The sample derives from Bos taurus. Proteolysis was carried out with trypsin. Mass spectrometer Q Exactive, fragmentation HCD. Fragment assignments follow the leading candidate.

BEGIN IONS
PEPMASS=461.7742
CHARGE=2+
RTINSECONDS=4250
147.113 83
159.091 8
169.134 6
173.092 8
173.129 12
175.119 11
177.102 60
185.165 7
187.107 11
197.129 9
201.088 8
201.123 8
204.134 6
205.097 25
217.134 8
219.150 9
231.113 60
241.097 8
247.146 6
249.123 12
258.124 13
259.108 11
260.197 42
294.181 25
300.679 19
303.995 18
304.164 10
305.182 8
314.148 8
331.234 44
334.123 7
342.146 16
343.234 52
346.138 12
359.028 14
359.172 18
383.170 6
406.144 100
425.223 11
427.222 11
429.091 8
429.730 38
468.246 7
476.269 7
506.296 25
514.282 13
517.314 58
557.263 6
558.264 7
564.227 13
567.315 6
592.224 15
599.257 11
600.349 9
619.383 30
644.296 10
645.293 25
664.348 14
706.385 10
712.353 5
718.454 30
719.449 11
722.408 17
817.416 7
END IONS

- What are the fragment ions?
  m/z 147.113: y1
m/z 177.102: a2
m/z 205.097: b2
m/z 304.164: b3
m/z 343.234: y3
m/z 506.296: y4
m/z 619.383: y5
m/z 718.454: y6

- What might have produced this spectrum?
  GFVLYPVK (near certain)
Probably co-isolated: LNDHLLLVYTGK/3 at m/z 462.60, with y2 204.134, y3 305.182, y4 468.246, y5 567.315, b6 706.385